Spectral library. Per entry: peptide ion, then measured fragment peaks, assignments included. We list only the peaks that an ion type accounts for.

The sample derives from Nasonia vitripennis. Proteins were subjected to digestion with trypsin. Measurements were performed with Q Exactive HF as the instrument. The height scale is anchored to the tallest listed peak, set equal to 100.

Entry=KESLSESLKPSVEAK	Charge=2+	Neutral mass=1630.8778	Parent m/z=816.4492
129.102, Intensität 87 [y1-H2O]
130.086, Intensität 16 [y1-NH3]
147.112, Intensität 38 [y1]
218.149, Intensität 46 [y2]
240.134, Intensität 19 [b2-H2O]
258.144, Intensität 17 [b2]
329.181, Intensität 10 [y3-H2O]
458.260, Intensität 10 [b4]
630.344, Intensität 100 [y6]
687.875, Intensität 40 [y13++]
743.391, Intensität 28 [b14++]
752.392, Intensität 38 [y14++]
758.442, Intensität 28 [y7]
807.934, Intensität 65 [p-NH3++]
874.456, Intensität 31 [b8]
958.560, Intensität 33 [y9]
1002.544, Intensität 58 [b9]
1174.628, Intensität 50 [y11]
1374.750, Intensität 26 [y13]
1414.749, Intensität 24 [b13]
END
Chance of being right: 99%

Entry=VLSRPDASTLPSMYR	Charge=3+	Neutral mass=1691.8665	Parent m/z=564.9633
136.075, Intensität 6 [Y immonium]
175.119, Intensität 8 [y1]
183.113, Intensität 3 [int. LS-H2O]
185.092, Intensität 4 [int. PS]
185.164, Intensität 12 [a2]
201.123, Intensität 4 [int. LS]
213.160, Intensität 6 [b2]
327.157, Intensität 26 [y5++]
338.181, Intensität 2 [y2]
455.243, Intensität 5 [b9-H2O++]
469.223, Intensität 4 [y3]
556.254, Intensität 21 [y4]
635.297, Intensität 3 [y5-H2O]
636.283, Intensität 5 [y5-NH3]
653.307, Intensität 100 [y5]
668.372, Intensität 6 [b6]
739.407, Intensität 6 [b7]
740.864, Intensität 14 [y13++]
766.385, Intensität 7 [y6]
797.412, Intensität 5 [y14++]
808.432, Intensität 8 [b8-H2O]
826.440, Intensität 7 [b8]
867.432, Intensität 3 [y7]
899.489, Intensität 7 [a9]
909.478, Intensität 27 [b9-H2O]
927.488, Intensität 29 [b9]
1012.575, Intensität 8 [a10]
1040.575, Intensität 9 [b10]
END
Chance of being right: 99%

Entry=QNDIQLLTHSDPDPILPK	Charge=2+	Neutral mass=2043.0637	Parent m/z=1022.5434
147.113, Intensität 19 [y1]
183.149, Intensität 11 [int. PI-CO]
211.144, Intensität 11 [int. PI]
226.155, Intensität 16 [y2-H2O]
242.149, Intensität 8 [int. IQ]
244.165, Intensität 100 [y2]
357.251, Intensität 21 [y3]
358.136, Intensität 12 [b3]
454.193, Intensität 9 [b4-NH3]
471.217, Intensität 8 [b4]
567.385, Intensität 69 [y5]
582.254, Intensität 9 [b5-NH3]
695.340, Intensität 15 [b6-NH3]
779.480, Intensität 31 [y7]
981.521, Intensität 9 [y9]
1013.533, Intensität 17 [p-H2O++]
1014.028, Intensität 32 [p-NH3++]
1118.587, Intensität 15 [y10]
1219.631, Intensität 22 [y11]
1247.610, Intensität 9 [b11-H2O]
1248.586, Intensität 25 [b11-NH3]
1265.607, Intensität 18 [b11]
1332.717, Intensität 13 [y12]
1445.794, Intensität 12 [y13]
1459.701, Intensität 18 [b13-H2O]
1460.674, Intensität 41 [b13-NH3]
1477.688, Intensität 23 [b13]
1670.821, Intensität 10 [b15-NH3]
1783.899, Intensität 20 [b16-NH3]
1800.926, Intensität 15 [b16]
END
Chance of being right: 99%

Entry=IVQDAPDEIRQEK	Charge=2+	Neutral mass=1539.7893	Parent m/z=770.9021
129.102, Intensität 23 [y1-H2O]
130.086, Intensität 6 [y1-NH3]
147.113, Intensität 10 [y1]
185.165, Intensität 50 [a2]
213.160, Intensität 26 [b2]
216.097, Intensität 3 [int. QD-CO]
228.134, Intensität 9 [int. VQ]
244.093, Intensität 21 [int. QD]
315.129, Intensität 19 [int. QDA]
341.218, Intensität 11 [b3]
343.161, Intensität 10 [int. VQD]
414.196, Intensität 6 [int. VQDA]
456.246, Intensität 16 [b4]
507.759, Intensität 7 [y8++]
527.279, Intensität 7 [b5]
543.282, Intensität 17 [y9++]
560.312, Intensität 10 [y4]
600.792, Intensität 4 [y10++]
655.818, Intensität 14 [y11-H2O++]
656.316, Intensität 38 [y11-NH3++]
664.824, Intensität 32 [y11++]
673.396, Intensität 11 [y5]
714.361, Intensität 18 [y12++]
739.374, Intensität 3 [int. PDEIRQ]
762.389, Intensität 5 [p-NH3++]
802.444, Intensität 16 [y6]
868.407, Intensität 5 [b8]
917.454, Intensität 6 [y7]
996.494, Intensität 6 [y8-H2O]
997.479, Intensität 8 [y8-NH3]
1014.519, Intensität 100 [y8]
1085.555, Intensität 37 [y9]
1200.582, Intensität 32 [y10]
1311.618, Intensität 12 [y11-NH3]
1328.643, Intensität 20 [y11]
END
Chance of being right: 99%